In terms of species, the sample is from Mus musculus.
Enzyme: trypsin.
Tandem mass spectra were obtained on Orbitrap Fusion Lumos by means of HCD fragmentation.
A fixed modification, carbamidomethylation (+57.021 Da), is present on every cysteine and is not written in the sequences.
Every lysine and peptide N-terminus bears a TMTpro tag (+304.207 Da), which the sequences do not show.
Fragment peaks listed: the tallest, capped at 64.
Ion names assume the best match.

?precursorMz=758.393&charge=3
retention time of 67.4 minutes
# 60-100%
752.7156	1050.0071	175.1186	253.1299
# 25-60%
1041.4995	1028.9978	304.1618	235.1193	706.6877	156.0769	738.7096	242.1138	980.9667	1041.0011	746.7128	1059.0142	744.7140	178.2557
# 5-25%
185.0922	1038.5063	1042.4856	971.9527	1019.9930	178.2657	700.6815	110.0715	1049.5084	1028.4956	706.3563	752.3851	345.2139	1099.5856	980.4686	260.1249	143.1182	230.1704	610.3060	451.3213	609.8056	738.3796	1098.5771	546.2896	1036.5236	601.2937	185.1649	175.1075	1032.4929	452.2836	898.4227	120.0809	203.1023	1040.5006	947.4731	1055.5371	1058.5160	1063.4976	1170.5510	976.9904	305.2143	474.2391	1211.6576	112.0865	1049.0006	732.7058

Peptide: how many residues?
Residues: 15.

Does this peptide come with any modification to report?
None to report.

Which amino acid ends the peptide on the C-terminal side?
Arginine, symbol R.

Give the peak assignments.
112.0865	immonium R-NH3
120.0809	immonium F
175.1186	y1
304.1618	y2
305.2143	whole tag
452.2836	b1
474.2391	y7^2
546.2896	y4
601.2937	y9-NH3^2
609.8056	y9^2
610.3060	y9^2 iso1
752.3851	precursor-H2O^3
752.7156	precursor-NH3^3
947.4731	y7
976.9904	b13-NH3^2
1041.0011	b14-H2O^2
1041.4995	b14-NH3^2
1050.0071	b14^2
1055.5371	b6
1211.6576	b7

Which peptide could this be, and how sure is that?
  FLNNFDRDMNRLEER [0.90]

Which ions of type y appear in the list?
y1, y2, y4, y7 and y9.

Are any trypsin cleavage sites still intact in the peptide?
Count: 2. Location: after R7 and R11.

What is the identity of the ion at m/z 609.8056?
Identity of m/z 609.8056: y9^2 - the last 9 residues (RDMNRLEER), charge 2+.